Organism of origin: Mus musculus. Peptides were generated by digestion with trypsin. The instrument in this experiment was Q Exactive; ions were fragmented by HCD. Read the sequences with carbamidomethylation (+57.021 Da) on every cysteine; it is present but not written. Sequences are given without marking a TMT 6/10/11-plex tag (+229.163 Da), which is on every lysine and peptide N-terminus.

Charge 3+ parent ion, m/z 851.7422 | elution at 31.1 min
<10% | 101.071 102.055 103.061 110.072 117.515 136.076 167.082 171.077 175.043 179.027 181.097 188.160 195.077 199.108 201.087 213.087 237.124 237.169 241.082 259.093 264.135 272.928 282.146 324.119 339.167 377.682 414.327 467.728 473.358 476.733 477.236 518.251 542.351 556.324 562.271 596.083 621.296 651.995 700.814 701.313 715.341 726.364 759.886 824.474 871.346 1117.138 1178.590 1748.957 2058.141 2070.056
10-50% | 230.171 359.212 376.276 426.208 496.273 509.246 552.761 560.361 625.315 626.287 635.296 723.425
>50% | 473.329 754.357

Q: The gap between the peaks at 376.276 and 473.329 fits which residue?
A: Gap 97.053: proline (P), residue mass 97.053.

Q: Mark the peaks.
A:
- y1, 376.276
- y2, 473.329
- y2++, 237.169
- y3, 560.361
- y4, 723.425
- y5, 824.474
- b1, 359.212
- b2, 496.273
- b3, 625.315
- b4, 754.357
- b4++, 377.682
- b5++, 426.208
- b6++, 476.733
- b9++, 635.296
- b10++, 700.814
- y3-H2O, 542.351
- b6-H2O++, 467.728
- b7-H2O++, 518.251
- b9-H2O++, 626.287
- a4, 726.364
- internal PT-H2O, 181.097
- internal PT, 199.108
- internal AE, 201.087
- internal EE-H2O, 241.082
- internal EE, 259.093
- immonium E, 102.055
- immonium H, 110.072
- immonium Y, 136.076
- cleaved tag, 230.171
- b6++ isotope, 477.236
- b10++ isotope, 701.313

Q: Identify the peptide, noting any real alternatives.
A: EHEEPTTSEMAEETYSPK
P(correct): 0.99

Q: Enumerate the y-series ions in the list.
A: y1, y2, y3, y4 and y5.

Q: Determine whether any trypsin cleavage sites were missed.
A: Missed cleavages: none.

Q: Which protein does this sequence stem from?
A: Insulin-like growth factor-binding protein 5 (Igfbp5, Q07079), residues 117 to 134.